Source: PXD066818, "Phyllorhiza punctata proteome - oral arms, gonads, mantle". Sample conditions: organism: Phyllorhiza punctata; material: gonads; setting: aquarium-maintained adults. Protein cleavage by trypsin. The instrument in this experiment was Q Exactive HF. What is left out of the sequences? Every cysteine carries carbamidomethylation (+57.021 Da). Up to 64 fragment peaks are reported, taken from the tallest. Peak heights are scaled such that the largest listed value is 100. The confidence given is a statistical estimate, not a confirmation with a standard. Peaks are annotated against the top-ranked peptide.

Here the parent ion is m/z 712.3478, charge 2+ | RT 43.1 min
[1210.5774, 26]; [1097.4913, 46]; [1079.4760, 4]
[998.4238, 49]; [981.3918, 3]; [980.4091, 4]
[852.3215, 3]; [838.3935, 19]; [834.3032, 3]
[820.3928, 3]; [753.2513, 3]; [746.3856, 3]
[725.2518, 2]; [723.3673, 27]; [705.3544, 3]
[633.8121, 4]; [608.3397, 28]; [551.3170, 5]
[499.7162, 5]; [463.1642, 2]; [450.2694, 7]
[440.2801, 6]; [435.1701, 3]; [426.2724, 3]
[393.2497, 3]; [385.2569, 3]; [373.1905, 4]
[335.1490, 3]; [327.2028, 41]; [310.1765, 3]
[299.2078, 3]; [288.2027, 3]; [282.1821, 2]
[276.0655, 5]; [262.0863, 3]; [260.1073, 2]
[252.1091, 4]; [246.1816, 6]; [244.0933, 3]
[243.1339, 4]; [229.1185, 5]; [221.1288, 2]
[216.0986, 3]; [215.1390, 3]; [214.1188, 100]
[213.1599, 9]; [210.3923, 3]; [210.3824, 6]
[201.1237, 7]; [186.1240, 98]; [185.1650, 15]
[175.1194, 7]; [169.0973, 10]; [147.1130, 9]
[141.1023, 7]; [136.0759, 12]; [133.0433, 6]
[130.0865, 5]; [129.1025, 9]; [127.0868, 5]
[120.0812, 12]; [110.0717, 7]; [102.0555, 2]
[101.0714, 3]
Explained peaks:
y1 147.1130
y2 246.1816
y3 393.2497
y4 450.2694
y5 551.3170
y6 608.3397
y7 723.3673
y8 838.3935
y9 998.4238
y9++ 499.7162
y10 1097.4913
y11 1210.5774
b2 214.1188
b3 327.2028
b4 426.2724
y1-H2O 129.1025
y1-NH3 130.0865
y7-H2O 705.3544
y9-H2O 980.4091
y9-NH3 981.3918
y10-H2O 1079.4760
b3-NH3 310.1765
a2 186.1240
a3 299.2078
int(VI-CO) 185.1650
int(VI) 213.1599
int(GTG) 216.0986
int(VC) 260.1073
int(CD) 276.0655
int(IVC) 373.1905
F immonium 120.0812
C(cam) immonium 133.0433
Assignment: NVIVCDN(+0.98)GTGFVK (99%)
Elemental formula: C61H98N16O21S
Calculated monoisotopic mass: 1422.6813 Da
Matched intensity: 80%
Precursor neutral mass: 1422.681 Da